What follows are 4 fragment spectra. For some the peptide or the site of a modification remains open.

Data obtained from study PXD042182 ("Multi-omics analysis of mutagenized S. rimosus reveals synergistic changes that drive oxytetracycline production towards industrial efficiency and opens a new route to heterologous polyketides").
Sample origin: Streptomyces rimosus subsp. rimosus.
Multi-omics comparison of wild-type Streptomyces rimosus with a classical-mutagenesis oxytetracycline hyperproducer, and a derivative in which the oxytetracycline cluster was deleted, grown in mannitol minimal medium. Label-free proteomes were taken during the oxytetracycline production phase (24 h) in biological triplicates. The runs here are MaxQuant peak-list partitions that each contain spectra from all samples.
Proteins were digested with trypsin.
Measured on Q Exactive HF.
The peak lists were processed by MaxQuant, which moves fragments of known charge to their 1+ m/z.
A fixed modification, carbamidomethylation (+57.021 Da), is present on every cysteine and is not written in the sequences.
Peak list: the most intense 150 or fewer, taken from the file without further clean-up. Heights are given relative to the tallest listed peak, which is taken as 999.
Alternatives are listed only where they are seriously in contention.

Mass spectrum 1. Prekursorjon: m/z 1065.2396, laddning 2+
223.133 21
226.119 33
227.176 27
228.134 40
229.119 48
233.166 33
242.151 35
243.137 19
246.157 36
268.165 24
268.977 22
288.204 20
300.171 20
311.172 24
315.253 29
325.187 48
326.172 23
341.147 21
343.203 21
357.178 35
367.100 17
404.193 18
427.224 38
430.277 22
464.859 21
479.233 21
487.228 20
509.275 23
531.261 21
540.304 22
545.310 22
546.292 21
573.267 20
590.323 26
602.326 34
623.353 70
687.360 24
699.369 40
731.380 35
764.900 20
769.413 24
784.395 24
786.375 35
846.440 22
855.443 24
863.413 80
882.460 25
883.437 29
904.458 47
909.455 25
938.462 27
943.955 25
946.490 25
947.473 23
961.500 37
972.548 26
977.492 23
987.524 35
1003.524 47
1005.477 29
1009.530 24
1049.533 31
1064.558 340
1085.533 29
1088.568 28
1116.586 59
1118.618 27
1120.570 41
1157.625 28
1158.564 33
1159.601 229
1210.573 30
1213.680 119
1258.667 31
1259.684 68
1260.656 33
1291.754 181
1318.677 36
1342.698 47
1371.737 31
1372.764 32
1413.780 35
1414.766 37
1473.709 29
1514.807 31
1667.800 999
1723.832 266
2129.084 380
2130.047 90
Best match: no peptide assigned
Neutral mass: 2128.465 Da

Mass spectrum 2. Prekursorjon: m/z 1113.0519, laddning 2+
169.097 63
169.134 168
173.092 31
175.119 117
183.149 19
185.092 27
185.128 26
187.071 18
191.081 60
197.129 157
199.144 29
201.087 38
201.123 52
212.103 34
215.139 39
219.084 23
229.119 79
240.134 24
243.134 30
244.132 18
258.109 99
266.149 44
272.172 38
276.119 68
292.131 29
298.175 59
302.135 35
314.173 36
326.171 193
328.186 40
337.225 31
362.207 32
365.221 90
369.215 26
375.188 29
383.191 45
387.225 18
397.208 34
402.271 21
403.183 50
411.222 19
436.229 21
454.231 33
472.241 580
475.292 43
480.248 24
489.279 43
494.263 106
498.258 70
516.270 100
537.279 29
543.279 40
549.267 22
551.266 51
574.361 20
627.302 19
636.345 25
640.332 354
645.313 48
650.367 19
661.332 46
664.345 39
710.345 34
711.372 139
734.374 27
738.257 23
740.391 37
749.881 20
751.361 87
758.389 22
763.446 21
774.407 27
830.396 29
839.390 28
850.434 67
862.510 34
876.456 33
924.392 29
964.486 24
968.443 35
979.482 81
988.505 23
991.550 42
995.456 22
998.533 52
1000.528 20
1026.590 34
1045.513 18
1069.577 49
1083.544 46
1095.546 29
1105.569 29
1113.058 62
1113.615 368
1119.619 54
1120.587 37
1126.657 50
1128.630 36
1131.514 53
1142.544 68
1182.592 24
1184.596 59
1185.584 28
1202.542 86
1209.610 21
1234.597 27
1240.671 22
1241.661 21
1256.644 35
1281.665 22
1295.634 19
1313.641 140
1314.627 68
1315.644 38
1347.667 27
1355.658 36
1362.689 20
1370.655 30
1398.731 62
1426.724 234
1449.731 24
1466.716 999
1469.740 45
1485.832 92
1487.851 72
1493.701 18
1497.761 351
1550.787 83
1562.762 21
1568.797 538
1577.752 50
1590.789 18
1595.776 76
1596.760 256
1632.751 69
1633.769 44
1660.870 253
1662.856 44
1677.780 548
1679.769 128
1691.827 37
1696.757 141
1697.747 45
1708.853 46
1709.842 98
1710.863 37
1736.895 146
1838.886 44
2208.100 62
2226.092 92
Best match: no peptide assigned
Neutral mass: 2224.089 Da

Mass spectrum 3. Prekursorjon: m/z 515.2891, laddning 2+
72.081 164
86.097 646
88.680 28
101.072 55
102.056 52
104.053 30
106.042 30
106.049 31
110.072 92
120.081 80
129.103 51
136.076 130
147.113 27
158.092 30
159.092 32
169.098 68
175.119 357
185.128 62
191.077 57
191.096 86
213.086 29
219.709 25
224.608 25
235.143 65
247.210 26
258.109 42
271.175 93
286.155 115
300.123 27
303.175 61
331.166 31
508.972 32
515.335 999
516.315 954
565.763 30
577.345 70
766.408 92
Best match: none found
Neutral mass: 1028.564 Da

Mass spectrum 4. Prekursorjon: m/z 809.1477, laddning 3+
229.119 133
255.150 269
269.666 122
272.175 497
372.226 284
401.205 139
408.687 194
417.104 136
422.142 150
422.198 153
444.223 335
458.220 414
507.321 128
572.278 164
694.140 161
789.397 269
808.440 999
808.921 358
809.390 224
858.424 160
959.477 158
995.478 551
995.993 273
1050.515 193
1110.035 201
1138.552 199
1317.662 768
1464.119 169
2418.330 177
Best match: no confident match
Neutral mass: 2424.421 Da